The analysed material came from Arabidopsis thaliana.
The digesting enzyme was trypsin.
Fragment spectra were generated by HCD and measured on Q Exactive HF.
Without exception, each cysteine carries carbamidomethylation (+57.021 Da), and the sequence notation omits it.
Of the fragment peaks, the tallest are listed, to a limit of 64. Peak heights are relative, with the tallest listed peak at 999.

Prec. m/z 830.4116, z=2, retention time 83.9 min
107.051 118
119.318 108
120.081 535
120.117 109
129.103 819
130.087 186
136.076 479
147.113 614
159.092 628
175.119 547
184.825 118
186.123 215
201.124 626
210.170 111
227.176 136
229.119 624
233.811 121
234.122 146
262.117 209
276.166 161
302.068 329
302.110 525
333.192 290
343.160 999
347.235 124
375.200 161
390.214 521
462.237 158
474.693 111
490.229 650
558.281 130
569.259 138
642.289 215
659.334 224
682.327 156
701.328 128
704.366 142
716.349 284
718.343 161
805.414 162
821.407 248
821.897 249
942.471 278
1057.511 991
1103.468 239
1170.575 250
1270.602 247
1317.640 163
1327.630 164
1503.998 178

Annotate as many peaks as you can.
120.08 [imm(F)], 129.10 [y1-H2O], 130.09 [y1-NH3], 147.11 [y1], 159.09 [imm(W)], 201.12 [a2], 229.12 [b2], 234.12 [internal NF-CO], 262.12 [internal NF], 333.19 [y2], 343.16 [b3], 375.20 [internal LNF], 390.21 [y3], 462.24 [a4], 490.23 [b4], 659.33 [y11^2], 704.37 [y6], 716.35 [y12^2], 718.34 [b6], 805.41 [y7], 821.41 [parent-H2O^2], 821.90 [parent-NH3^2], 942.47 [y8], 1057.51 [y9], 1170.58 [y10], 1270.60 [b11], 1317.64 [y11], 1327.63 [b12]

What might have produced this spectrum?
DLNFIDHTSNIGWK (99%)

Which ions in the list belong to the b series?
b2, b3, b4, b6, b11 and b12.

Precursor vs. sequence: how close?
The m/z should be 830.4099 in theory, so the error is +2.0 ppm.

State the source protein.
Beta-glucuronosyltransferase GlcAT14A (GLCAT14A, Q9FLD7), residues 224 to 237 (shared; other genes: 6).